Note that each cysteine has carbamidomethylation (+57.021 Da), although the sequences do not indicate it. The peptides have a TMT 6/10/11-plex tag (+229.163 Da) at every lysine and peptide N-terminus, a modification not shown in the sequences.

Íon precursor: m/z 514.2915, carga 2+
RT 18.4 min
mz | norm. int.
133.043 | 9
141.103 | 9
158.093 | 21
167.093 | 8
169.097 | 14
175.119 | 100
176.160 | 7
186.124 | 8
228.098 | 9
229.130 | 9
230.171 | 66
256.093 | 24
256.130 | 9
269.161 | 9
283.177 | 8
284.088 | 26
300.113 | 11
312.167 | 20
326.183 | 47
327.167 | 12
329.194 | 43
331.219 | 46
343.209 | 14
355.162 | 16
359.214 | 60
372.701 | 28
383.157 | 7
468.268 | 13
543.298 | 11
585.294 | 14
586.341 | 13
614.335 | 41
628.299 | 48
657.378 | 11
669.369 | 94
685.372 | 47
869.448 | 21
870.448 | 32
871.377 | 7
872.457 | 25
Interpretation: EPSAAPAR
Probability: 99%
Mods: only the fixed ones | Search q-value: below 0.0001 | Protein match: Inverted formin-2 (Inf2, Q0GNC1) | Protein positions: 650-657 | Protein's organism: Mus musculus | Precursor neutral mass: 1026.568 Da | Order not shown by the fragments: P2-S3, P6-A7
Peaks accounted for: [(141.103, "internal AP-CO"), (158.093, "y(1)-NH3"), (169.097, "internal AP"), (175.119, "y(1)"), (229.130, "y(2)-NH3"), (230.171, "whole tag"), (256.130, "internal PSA"), (326.183, "y(3)-NH3"), (327.167, "internal PSAA"), (331.219, "a(1)"), (343.209, "y(3)"), (359.214, "b(1)"), (543.298, "b(3)"), (586.341, "a(4)"), (614.335, "b(4)"), (657.378, "a(5)"), (669.369, "y(7)"), (685.372, "b(5)")]

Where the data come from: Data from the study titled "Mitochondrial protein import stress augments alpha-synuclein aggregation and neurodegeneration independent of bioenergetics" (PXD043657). The analysed material came from Mus musculus. The sample: material: spinal cord, Triton X-100 insoluble fraction; extract: 0.5% Triton X-100 insoluble fraction. The proteins had been digested by trypsin. The instrument used was Orbitrap Fusion Lumos.